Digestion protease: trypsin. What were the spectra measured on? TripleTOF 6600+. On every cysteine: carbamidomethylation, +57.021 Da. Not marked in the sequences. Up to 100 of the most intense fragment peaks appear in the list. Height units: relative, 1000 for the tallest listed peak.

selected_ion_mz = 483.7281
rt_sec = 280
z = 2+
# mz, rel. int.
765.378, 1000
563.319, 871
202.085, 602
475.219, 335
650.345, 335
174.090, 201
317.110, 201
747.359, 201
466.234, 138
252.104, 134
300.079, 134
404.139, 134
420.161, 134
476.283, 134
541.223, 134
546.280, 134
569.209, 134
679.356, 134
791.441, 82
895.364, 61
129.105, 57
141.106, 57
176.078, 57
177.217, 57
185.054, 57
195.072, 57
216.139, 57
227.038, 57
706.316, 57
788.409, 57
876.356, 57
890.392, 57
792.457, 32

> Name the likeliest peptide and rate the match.
SNDSSITSR (almost certain)

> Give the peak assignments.
y7 765.378
y5 563.319
b2 202.085
parent-17^2 475.219
y6 650.345
a2 174.090
b3 317.110
y7-18 747.359
b3-17 300.079
b4 404.139
y4 476.283
y5-17 546.280
b2-17 185.054

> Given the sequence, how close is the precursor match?
Error +0.3 ppm vs. calculated m/z 483.7280.